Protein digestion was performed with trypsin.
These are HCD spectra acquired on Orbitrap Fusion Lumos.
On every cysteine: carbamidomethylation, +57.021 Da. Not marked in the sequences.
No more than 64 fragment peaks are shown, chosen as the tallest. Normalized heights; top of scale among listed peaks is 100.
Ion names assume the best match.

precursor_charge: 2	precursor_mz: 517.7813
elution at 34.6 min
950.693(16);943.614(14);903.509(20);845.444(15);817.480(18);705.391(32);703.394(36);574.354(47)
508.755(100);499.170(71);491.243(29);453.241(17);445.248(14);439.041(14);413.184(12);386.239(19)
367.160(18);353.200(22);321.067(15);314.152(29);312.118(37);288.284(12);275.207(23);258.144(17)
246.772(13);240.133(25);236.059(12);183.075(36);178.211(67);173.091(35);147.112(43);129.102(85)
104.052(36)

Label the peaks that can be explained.
104.05 is M immonium | 129.10 is y1-H2O | 147.11 is y1 | 240.13 is VSA-H2O internal | 258.14 is VSA internal | 314.15 is b3-H2O | 445.25 is b4 | 491.24 is y5 | 703.39 is y7 | 903.51 is y9

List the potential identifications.
MSLLVSADAK (0.99)

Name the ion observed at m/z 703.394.
Identity of m/z 703.394: y7 - the last 7 residues (LVSADAK), charge 1+.

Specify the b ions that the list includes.
b4.

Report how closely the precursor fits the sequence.
The computed m/z is 517.7812; the error is therefore +0.3 ppm.

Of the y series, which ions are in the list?
y1, y5, y7 and y9.